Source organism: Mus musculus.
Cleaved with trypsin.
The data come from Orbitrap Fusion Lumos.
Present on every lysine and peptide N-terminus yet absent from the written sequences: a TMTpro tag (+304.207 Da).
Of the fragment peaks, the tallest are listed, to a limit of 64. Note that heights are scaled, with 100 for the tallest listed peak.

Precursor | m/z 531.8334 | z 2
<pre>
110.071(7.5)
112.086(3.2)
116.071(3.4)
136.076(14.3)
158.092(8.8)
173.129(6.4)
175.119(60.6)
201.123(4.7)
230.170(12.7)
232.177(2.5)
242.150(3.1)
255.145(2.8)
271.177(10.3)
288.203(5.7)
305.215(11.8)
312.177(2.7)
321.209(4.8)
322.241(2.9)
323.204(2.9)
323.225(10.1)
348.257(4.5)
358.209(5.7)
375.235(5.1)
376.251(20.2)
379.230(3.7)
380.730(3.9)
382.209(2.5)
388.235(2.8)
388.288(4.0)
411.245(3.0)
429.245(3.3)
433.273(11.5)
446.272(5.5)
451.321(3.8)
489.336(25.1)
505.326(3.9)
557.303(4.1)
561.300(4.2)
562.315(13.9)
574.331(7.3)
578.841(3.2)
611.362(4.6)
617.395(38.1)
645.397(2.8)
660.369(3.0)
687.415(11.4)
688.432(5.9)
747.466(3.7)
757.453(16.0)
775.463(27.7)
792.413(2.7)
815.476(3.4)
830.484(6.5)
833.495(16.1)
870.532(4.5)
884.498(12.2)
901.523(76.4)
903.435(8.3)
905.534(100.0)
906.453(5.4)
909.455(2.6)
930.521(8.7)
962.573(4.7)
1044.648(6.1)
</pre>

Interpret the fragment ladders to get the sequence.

The precursor has m/z 531.8334 and charge 2+, which gives a neutral mass of 1061.652 Da.

y ladder as read from the C-terminus, with water plus a proton (19.018) as the base:
y1 175.119: +156.101 = R
y2 288.203: +113.084 = L/I
y3 375.235: +87.032 = S
y4 446.272: +71.037 = A
y5 574.331: +128.059 = Q
y6 687.415: +113.084 = L/I
MH+ - last y ion: 375.24 = A with the terminal +304.21

The b series goes from the N-terminus, and its starting value is a proton (1.007):
b1 376.251: +375.244 = A with the terminal +304.21
b2 489.336: +113.085 = L/I
b3 617.395: +128.059 = Q
b4 688.432: +71.037 = A
b5 775.463: +87.031 = S
Final b -> MH+ less water: 269.19 = perhaps L/I + R (order unknown)

Spectrum assigned to AIQASIR (calc. 1061.652 Da). The mass differences alone cannot distinguish L from I.

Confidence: 90%
Alternatives: ALQASLR, probability 10%
Interpreted peaks (top candidate): 175.119 y1, 617.395 b3, 775.463 b5, 489.336 b2, 376.251 b1, 757.453 b5-18, 305.215 tag ion, 687.415 y6, 271.177 y2-17, 158.092 y1-17, 574.331 y5, 688.432 b4, 288.203 y2, 358.209 y3-17, 446.272 y4, 375.235 y3, 348.257 a1, 870.532 b6-18, 557.303 y5-17, 747.466 a5, 429.245 y4-17, 112.086 immonium R-17